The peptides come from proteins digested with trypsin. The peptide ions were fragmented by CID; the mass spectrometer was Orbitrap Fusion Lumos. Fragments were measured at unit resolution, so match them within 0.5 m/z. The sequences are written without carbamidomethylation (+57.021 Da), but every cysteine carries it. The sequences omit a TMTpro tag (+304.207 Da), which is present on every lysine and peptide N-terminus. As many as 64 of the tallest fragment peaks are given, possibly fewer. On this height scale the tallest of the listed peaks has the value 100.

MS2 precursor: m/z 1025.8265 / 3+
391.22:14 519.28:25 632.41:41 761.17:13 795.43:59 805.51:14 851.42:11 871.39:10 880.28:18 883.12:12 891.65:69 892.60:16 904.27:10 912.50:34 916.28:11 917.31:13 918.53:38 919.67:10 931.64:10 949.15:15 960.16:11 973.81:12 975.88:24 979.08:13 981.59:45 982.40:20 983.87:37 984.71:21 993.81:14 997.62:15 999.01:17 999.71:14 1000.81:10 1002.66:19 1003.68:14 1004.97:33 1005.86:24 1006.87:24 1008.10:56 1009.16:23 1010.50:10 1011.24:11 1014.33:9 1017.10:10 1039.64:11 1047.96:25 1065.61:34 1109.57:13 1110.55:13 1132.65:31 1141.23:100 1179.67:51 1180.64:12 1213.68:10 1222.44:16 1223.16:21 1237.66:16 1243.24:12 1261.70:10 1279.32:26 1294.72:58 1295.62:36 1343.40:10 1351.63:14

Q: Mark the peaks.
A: 391.22 y(3) +DTR, 519.28 y(4) +Q, 632.41 y(5) +L, 795.43 y(6) +Y, 981.59 y(7) +W, 1109.57 y(8) +Q, 1237.66 y(9) +Q, 1351.63 y(10) +N, 891.65 y(13)++ +PM[+15.9949]W, 949.15 y(14)++ +D, 805.51 b(5), 918.53 b(6) +L, 1065.61 b(7) +F, 1179.67 b(8) +N, 1294.72 b(9) +D, 983.87 b(14)++, 1047.96 b(15)++ +Q, 1141.23 b(16)++ +W, 1279.32 b(18)++ +YL, 1343.40 b(19)++ +Q, 1213.68 b(17)-H2O++, 919.67 b(6) iso1, 982.40 y(7) iso1, 1180.64 b(8) iso1, 1295.62 b(9) iso1

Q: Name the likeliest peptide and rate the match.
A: DSALNLFNDPM[+15.9949]WNQQWYLQDTR
Estimated confidence: secure

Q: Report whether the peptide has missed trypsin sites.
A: None.